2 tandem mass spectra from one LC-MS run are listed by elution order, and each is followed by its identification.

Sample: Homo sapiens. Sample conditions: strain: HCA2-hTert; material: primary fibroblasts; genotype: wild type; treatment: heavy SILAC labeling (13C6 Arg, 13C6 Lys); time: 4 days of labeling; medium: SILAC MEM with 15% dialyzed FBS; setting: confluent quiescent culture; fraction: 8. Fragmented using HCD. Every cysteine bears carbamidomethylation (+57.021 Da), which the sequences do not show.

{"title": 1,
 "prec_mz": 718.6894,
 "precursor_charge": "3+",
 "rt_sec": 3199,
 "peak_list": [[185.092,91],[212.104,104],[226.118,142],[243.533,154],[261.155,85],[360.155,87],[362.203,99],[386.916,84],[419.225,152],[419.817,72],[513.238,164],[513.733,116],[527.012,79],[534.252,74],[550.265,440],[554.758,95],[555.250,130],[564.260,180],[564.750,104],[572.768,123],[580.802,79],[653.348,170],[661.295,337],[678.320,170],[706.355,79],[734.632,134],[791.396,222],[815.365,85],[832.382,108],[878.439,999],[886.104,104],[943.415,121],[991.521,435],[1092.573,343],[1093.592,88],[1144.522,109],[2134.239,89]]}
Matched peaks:
* 261.16 = y2+
* 362.20 = y3+
* 419.23 = y4+
* 550.27 = y5+
* 678.32 = y6+
* 878.44 = y8+
* 991.52 = y9+
* 1092.57 = y10+
* 832.38 = b7+
* 661.30 = y6-NH3+
* 212.10 = b2-H2O+
* 943.42 = b8-NH3+
* 1144.52 = b10-H2O+
* 572.77 = b10-H2O++
* 360.16 = int. PFD
Ranking:
1) QTDKPFDQTTISLQMGTNK selected as M+1 90%

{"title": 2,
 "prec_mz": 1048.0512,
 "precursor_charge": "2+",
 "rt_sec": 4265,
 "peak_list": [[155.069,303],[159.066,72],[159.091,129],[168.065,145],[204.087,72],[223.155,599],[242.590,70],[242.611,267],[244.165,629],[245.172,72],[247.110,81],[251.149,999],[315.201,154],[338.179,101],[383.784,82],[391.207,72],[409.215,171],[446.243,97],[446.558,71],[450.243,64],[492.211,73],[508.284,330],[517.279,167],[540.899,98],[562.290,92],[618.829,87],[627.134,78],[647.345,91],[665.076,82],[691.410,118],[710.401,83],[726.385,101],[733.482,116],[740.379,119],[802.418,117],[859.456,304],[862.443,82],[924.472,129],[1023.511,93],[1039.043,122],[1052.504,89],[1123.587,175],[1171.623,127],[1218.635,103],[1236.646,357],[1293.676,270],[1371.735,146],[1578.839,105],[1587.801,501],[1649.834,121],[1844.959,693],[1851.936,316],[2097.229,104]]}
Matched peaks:
* 244.17 = y2+
* 315.20 = y3+
* 446.24 = y4+
* 517.28 = y5+
* 802.42 = y7+
* 859.46 = y8+
* 1171.62 = y11+
* 1371.74 = y13+
* 1587.80 = y15+
* 1844.96 = y18+
* 251.15 = b2+
* 338.18 = b3+
* 409.22 = b4+
* 508.28 = b5+
* 924.47 = b9+
* 1123.59 = b11+
* 562.29 = b11++
* 1236.65 = b12+
* 618.83 = b12++
* 1293.68 = b13+
* 647.35 = b13++
* 740.38 = b14++
* 1578.84 = b15+
* 1649.83 = b16+
* 1851.94 = b18+
* 391.21 = b4-H2O+
* 1218.64 = b12-H2O+
* 223.16 = a2+
* 1039.04 = precursor-H2O++
* 159.09 = immonium W
Ranking:
1) HLSAVSESIQALGWVAMAPK 99%